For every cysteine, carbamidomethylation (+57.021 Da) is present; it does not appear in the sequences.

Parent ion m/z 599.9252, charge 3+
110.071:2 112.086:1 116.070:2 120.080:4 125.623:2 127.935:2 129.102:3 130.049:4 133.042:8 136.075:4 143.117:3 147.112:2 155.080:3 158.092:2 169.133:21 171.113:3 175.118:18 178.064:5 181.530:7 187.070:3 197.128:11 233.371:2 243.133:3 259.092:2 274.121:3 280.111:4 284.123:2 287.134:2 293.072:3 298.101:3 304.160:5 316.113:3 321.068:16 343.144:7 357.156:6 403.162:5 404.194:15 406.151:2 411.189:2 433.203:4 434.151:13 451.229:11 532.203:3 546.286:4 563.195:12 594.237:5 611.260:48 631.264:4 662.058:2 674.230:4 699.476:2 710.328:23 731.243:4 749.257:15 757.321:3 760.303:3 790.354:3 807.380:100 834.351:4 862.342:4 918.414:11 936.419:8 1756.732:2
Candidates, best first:
1. CCLEEGLEPVCFER, very strong
Mods: only the fixed ones | Molecular formula: C74H116N20O26S3 | Error: +0.3 ppm | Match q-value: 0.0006 | Taxon: Mus musculus | Residues the ladder does not order: E5-G6
Annotated peaks:
- y6, 807.380
- y4, 611.260
- y5, 710.328
- int(PV-CO), 169.133
- y1, 175.118
- b2, 321.068
- y6++, 404.194
- b6, 749.257
- b3, 434.151
- b4, 563.195
- y3, 451.229
- y7-H2O, 918.414
- int(PV), 197.128
- a1, 133.042
- y7, 936.419
- int(PVC), 357.156
- y4-NH3, 594.237
- int(CLE), 403.162
- y2, 304.160
- b7, 862.342
- b6-H2O, 731.243
- b5-H2O, 674.230
- imm. F, 120.080
- a7, 834.351
- int(EEG), 316.113
- int(GL-CO), 143.117
- y6-NH3, 790.354
- int(LE), 243.133
- int(GL), 171.113
- int(CL), 274.121
- a2, 293.072
- int(EG), 187.070
- int(CLEE), 532.203
- int(EEG-H2O), 298.101
- y2-NH3, 287.134
- int(EE), 259.092
- y1-NH3, 158.092
- imm. R-NH3, 112.086

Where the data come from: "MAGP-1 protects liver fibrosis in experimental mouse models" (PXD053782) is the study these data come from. The sample was prepared from Mus musculus. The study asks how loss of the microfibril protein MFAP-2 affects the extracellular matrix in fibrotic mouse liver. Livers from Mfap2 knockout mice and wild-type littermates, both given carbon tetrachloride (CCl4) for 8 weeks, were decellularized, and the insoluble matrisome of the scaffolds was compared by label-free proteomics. The sample: material: liver extracellular matrix scaffold; genotype: wild type (Mfap2+/+ littermate); treatment: carbon tetrachloride (CCl4) injection; time: 8 weeks of CCl4; extract: decellularized insoluble matrix, in-solution digest. Peptides were produced with trypsin as the protease. The fragmentation method was HCD, and the measurements were made on LTQ Orbitrap Elite.